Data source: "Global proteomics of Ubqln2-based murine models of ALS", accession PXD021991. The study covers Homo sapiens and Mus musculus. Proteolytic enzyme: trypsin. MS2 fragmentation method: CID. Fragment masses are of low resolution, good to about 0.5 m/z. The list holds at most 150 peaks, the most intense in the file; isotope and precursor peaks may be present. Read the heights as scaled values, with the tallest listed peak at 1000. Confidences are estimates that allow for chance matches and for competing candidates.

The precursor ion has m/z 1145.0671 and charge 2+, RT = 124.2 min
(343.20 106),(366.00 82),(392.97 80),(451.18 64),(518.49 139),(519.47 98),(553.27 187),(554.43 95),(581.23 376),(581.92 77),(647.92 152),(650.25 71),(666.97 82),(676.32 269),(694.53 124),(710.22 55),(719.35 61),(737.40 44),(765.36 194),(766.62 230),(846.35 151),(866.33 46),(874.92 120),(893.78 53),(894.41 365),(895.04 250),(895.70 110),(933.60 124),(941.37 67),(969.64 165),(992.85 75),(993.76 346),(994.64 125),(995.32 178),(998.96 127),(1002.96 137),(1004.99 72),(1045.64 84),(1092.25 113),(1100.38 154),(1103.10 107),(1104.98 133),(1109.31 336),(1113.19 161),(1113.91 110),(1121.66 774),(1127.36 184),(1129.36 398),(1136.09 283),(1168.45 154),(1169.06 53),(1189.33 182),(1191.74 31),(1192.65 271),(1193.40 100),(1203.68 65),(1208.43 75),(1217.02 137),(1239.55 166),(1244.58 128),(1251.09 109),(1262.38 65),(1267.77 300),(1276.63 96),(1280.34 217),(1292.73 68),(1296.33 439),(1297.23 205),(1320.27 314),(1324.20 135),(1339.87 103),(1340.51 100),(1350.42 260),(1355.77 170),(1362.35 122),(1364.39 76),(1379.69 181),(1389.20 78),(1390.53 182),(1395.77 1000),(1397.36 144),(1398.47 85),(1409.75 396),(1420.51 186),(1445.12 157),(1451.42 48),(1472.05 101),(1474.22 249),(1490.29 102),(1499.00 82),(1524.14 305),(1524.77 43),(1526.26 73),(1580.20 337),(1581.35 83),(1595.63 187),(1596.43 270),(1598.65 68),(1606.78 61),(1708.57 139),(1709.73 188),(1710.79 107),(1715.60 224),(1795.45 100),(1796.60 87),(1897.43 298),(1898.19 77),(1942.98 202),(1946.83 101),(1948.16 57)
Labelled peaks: b1 = 392.97, y3 = 451.18, a3 = 553.27, b3 = 581.23, b4-H2O = 676.32, b4 = 694.53, a5 = 737.40, b5 = 765.36, a6 = 866.33, b6 = 894.41, y7 = 969.64, b7 = 993.76, b7 isotope = 994.64, b8 = 1121.66, precursor-H2O 2+ = 1136.09, y9 = 1168.45, b9 = 1192.65, a10 = 1292.73, y10 = 1296.33, y10 isotope = 1297.23, y11 = 1395.77, y12 = 1524.77, y13 = 1595.63, y14 = 1708.57, b13 = 1709.73, b13 isotope = 1710.79
Match: [+229.1629]-YTSIAEVQAQMEEEYLR - almost certain
Modifications: a TMT 6/10/11-plex tag on the N-terminus; Mass error: -0.0 ppm; Share of listed intensity explained: 35%; Cleavages seen: 11 of 16; Neutral mass: 2288.120 Da